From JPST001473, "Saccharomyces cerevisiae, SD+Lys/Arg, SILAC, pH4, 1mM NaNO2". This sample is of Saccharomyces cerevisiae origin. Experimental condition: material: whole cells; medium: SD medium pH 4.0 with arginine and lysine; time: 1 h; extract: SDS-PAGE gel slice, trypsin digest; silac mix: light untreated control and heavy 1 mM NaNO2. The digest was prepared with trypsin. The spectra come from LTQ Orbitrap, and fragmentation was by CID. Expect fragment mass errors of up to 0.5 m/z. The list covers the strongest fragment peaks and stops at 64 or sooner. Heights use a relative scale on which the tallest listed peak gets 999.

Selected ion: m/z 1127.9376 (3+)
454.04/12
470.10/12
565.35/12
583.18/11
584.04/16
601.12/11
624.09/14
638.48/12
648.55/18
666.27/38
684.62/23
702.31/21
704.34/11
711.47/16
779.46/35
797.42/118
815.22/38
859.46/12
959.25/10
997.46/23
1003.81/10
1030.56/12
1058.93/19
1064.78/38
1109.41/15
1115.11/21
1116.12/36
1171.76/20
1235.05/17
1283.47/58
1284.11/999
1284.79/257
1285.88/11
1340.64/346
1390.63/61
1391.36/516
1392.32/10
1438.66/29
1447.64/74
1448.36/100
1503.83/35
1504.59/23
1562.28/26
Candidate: TASDLLTLPQLLAQYSSSAPQNK(+4)VFYTTSTK(+4) [90%]
Mods: a SILAC label on K23 and a SILAC label on K31
Precursor mass error: -1.3 ppm
Backbone bonds with an ion: 5 of 30
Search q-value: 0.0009
Source protein: Sulfite reductase [NADPH] subunit beta (MET5, P47169)
Protein positions: 2-32
Organism: Saccharomyces cerevisiae
Precursor neutral mass: 3380.791 Da
Order not fixed by the main ion series: T1-S3, D4-L6, P9-L11, L12-K31
Annotated peaks: 702.31 b7+; 797.42 b8-H2O+; 1115.11 y20++; 1284.11 y23++; 1340.64 y24++; 1391.36 y25++; 1562.28 y28++